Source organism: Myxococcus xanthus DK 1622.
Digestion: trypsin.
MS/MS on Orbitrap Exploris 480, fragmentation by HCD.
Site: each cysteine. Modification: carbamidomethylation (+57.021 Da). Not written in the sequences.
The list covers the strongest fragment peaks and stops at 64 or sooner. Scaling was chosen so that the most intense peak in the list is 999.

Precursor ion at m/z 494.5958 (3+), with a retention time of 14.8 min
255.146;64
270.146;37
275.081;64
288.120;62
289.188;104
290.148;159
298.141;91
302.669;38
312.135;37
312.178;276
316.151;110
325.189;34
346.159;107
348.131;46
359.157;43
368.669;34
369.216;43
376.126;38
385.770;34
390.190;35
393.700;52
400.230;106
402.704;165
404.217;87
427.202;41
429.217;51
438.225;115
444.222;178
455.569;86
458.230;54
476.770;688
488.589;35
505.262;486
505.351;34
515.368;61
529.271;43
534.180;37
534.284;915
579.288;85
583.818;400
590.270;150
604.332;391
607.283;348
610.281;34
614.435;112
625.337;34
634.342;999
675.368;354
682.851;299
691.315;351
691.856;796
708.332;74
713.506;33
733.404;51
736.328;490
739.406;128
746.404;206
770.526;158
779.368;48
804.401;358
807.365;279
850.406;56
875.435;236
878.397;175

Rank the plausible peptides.
VDTVDGRPLEGAPR [99%]

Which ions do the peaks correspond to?
634.342 is y12 2+ | 534.284 is y10 2+ | 691.856 is y13 2+ | 476.770 is y9 2+ | 583.818 is y11 2+ | 682.851 is y13-H2O 2+ | 739.406 is y7 | 316.151 is b3 | 400.230 is y4 | 298.141 is b3-H2O | 255.146 is y2-NH3 | 529.271 is y5 | 488.589 is prec-H2O 3+ | 625.337 is y6-NH3
Probable co-eluting peptide: TRDAYEAAVTDAAK/3 at m/z 494.58, with 289.188 is y3 | 404.217 is y4 | 444.222 is b4 | 505.262 is y5 | 604.332 is y6 | 607.283 is b5 | 675.368 is y7 | 736.328 is b6 | 746.404 is y8 | 807.365 is b7 | 878.397 is b8